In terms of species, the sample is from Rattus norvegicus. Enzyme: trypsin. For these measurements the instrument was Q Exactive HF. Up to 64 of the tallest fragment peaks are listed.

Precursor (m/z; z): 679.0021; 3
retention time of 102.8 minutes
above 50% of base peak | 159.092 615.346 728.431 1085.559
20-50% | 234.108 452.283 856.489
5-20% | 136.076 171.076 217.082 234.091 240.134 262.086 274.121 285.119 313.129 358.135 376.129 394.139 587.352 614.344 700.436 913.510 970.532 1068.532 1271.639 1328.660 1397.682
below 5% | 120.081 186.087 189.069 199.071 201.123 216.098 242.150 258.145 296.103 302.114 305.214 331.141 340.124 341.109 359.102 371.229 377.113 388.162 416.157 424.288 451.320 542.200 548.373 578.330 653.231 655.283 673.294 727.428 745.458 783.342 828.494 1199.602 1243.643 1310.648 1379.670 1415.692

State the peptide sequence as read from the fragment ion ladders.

Precursor (3+) at m/z 679.0021: neutral mass 2033.984 Da.

Stepping through the b ions from the N-terminus, beginning from a proton (1.007):
b1 452.283: +451.276 = F with the terminal +304.21
b2 615.346: +163.063 = Y
b3 728.431: +113.085 = L/I
b4 856.489: +128.058 = Q
b5 913.510: +57.021 = G
b6 970.532: +57.022 = G
b7 1085.559: +115.027 = D
b8 1271.639: +186.080 = W
b9 1328.660: +57.021 = G
b10 1415.692: +87.032 = S
Taking water and the last b ion from MH+ leaves 601.29 = a gap (residues unknown)

These steps get as far as (+304.21)-FYLQGGDWGS<601.29>, leaving the gaps open. Any L could be I.

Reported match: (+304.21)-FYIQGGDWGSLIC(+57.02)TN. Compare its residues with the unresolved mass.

LIC(+57.02)TN weighs 601.289, for the gap of 601.29.
Calculated mass 2033.984 Da; observed 2033.984 Da.

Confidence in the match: 99%
Ion assignments:
120.081  immonium F
136.076  immonium Y
159.092  immonium W
186.087  internal QG
201.123  internal SL
216.098  y2-H2O
217.082  y2-NH3
234.091  internal C(+57.02)T-CO
234.108  y2
240.134  internal GSL-H2O
242.150  internal IQ
258.145  internal GSL
262.086  internal C(+57.02)T
274.121  internal IC(+57.02)
302.114  internal DW
305.214  whole tag
313.129  internal WGS-H2O
331.141  internal WGS
358.135  internal QGGD
371.229  internal GSLI
376.129  y3-H2O
377.113  y3-NH3
394.139  y3
416.157  internal GGDW
424.288  a1
452.283  b1
587.352  a2
615.346  b2
700.436  a3
728.431  b3
828.494  a4
856.489  b4
913.510  b5
970.532  b6
1068.532  b7-NH3
1085.559  b7
1243.643  a8
1271.639  b8
1310.648  b9-H2O
1328.660  b9
1397.682  b10-H2O
1415.692  b10